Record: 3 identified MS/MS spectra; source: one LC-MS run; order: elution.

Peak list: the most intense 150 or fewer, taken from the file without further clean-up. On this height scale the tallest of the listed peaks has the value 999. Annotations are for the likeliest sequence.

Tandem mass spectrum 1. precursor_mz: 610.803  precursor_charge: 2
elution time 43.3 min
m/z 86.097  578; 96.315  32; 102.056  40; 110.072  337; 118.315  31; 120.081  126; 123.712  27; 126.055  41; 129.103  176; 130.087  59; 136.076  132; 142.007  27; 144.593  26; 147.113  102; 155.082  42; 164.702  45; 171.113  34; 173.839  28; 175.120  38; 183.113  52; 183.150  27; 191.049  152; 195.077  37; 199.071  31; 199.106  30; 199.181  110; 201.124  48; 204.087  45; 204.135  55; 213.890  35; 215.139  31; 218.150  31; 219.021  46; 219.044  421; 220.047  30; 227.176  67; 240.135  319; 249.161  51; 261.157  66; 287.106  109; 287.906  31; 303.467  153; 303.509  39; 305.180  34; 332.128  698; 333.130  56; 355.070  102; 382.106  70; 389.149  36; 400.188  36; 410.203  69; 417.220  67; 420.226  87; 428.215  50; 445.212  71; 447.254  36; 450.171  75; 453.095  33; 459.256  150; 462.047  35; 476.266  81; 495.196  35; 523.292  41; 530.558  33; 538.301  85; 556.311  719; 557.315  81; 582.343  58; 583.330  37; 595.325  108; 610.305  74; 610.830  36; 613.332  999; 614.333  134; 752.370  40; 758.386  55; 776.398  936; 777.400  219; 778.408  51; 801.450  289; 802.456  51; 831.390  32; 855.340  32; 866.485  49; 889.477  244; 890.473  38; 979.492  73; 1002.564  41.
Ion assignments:
- 86.097: immonium L/I
- 129.103: y1-H2O
- 130.087: y1-NH3
- 136.076: immonium Y
- 147.113: y1
- 155.082: int GP
- 191.049: a2
- 199.181: int LL-CO
- 204.135: y2
- 219.044: b2
- 220.047: b2 isotope
- 227.176: int LL
- 305.180: y3
- 332.128: b3
- 333.130: b3 isotope
- 410.203: int PPGTG
- 417.220: a4
- 445.212: b4
- 459.256: y5
- 538.301: y6-H2O
- 556.311: y6
- 557.315: y6 isotope
- 595.325: y7-H2O
- 613.332: y7
- 614.333: y7 isotope
- 758.386: y8-H2O
- 776.398: y8
- 777.400: y8 isotope
- 778.408: y8 2nd isotope
- 889.477: y9
- 890.473: y9 isotope
- 1002.564: y10
ID: GC[+58.0055]LLYGPPGTGK
Probability correct: 90%
Other candidates: n/a
Precursor neutral mass: 1219.591 Da

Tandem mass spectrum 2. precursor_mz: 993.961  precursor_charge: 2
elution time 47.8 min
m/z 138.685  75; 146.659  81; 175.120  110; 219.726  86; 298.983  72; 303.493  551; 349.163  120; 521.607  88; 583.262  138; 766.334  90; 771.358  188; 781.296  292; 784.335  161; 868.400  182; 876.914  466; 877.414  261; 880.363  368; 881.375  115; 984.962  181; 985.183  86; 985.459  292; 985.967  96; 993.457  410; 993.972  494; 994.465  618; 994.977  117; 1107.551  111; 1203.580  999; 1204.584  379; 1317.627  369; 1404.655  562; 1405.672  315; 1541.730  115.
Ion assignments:
- 175.120: y1
- 349.163: int PNH
- 583.262: b5
- 766.334: b7-H2O
- 771.358: y13++
- 781.296: y6
- 784.335: b7
- 868.400: y15-NH3++
- 876.914: y15++
- 877.414: y15++ isotope
- 880.363: y7
- 881.375: y7 isotope
- 984.962: p-H2O++
- 985.459: p-NH3++
- 985.967: p-NH3++ isotope
- 1107.551: b10
- 1203.580: y10
- 1204.584: y10 isotope
- 1317.627: y11
- 1404.655: y12
- 1541.730: y13
ID: FSPNHSNPIIVSC[+58.0055]GWDR
Probability correct: 90%
Other candidates: n/a
Precursor neutral mass: 1985.907 Da

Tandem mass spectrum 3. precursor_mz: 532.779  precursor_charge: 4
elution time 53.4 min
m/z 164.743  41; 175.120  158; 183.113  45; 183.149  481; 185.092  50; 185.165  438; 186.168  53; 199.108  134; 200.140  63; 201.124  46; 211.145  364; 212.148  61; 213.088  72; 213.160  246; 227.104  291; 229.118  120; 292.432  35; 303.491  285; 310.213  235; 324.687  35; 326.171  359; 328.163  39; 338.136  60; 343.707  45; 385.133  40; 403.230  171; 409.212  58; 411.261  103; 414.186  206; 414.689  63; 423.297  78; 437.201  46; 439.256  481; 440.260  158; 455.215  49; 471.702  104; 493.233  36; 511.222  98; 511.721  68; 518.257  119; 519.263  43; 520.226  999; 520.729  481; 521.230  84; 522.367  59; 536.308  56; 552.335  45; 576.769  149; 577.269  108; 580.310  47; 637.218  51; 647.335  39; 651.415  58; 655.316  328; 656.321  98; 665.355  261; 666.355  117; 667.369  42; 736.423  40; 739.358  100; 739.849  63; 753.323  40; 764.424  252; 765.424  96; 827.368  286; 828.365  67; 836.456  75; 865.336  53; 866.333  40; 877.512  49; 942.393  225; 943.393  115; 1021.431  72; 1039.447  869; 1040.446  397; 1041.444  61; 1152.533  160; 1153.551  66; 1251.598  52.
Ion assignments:
- 175.120: y1
- 183.149: int PI-CO
- 185.092: int PD-CO
- 185.165: a2
- 186.168: a2 isotope
- 199.108: int EP-CO
- 201.124: int VE-CO
- 211.145: int PI
- 212.148: int PI isotope
- 213.088: int PD
- 213.160: b2
- 227.104: int EP
- 229.118: int VE
- 310.213: b3
- 326.171: int VEP
- 328.163: y5++
- 385.133: int PDGD
- 403.230: y3
- 414.186: y7++
- 414.689: y7++ isotope
- 423.297: b4
- 439.256: int PIVE
- 440.260: int PIVE isotope
- 455.215: int VEPE
- 471.702: y8++
- 493.233: y13+++
- 511.222: y9-H2O++
- 511.721: y9-H2O++ isotope
- 518.257: y4
- 519.263: y4 isotope
- 520.226: y9++
- 520.729: y9++ isotope
- 521.230: y9++ 2nd isotope
- 522.367: b5
- 536.308: int PIVEP
- 576.769: y10++
- 577.269: y10++ isotope
- 637.218: int PDGDHD
- 651.415: b6
- 655.316: y5
- 656.321: y5 isotope
- 665.355: int PIVEPE
- 666.355: int PIVEPE isotope
- 739.358: y13++
- 753.323: y6-NH3
- 827.368: y7
- 828.365: y7 isotope
- 877.512: b8
- 942.393: y8
- 943.393: y8 isotope
- 1021.431: y9-H2O
- 1039.447: y9
- 1040.446: y9 isotope
- 1041.444: y9 2nd isotope
- 1152.533: y10
- 1251.598: y11
ID: IVPIVEPEVLPDGDHDLDR
Probability correct: 99%
Other candidates: n/a
Calculated monoisotopic mass: 2127.0848 Da
Backbone bonds with an ion: 14 of 18
Precursor neutral mass: 2127.087 Da
Order not shown by the fragments: I1-V2, P7-E8, G13-D14, L17-D18

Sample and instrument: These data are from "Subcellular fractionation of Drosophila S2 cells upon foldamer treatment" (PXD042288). Taxon: Drosophila melanogaster. Sample details: material: cultured cells; medium: Schneider's Drosophila medium; time: 48 h. Digest: trypsin. Tandem mass spectra were obtained on Q Exactive HF by means of HCD fragmentation.